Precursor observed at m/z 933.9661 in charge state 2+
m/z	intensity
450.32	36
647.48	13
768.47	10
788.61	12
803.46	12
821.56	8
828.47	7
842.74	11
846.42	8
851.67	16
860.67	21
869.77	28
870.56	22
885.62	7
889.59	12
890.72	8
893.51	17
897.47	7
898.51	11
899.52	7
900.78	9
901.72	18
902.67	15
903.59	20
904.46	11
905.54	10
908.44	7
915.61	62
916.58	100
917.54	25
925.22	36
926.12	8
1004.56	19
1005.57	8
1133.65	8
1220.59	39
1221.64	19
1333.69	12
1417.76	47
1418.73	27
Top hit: KYELISETGGSHDKRF
Match confidence: 99%
Not ruled out: none close
Modifications: none
Matched intensity: 44%
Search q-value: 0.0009
Explained peaks: 450.32 is y3, 647.48 is b5, 788.61 is y14++, 828.47 is y7-H2O, 851.67 is b15++, 885.62 is y8-H2O, 903.59 is y8, 904.46 is y8 isotope, 925.22 is p-H2O++, 1004.56 is y9, 1005.57 is y9 isotope, 1133.65 is y10, 1220.59 is y11, 1221.64 is y11 isotope, 1333.69 is y12, 1417.76 is b13, 1418.73 is b13 isotope

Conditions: The material is from Homo sapiens. Recorded for this sample: strain: MCF-10A; material: cells, GFP-CELF1 immunoprecipitate gel band; genotype: overexpression of GFP-tagged wild-type CELF1; extract: chymotrypsin digest. Digestion: chymotrypsin. Mass spectrometer Orbitrap Fusion Lumos, fragmentation CID. Fragment masses are of low resolution, good to about 0.5 m/z.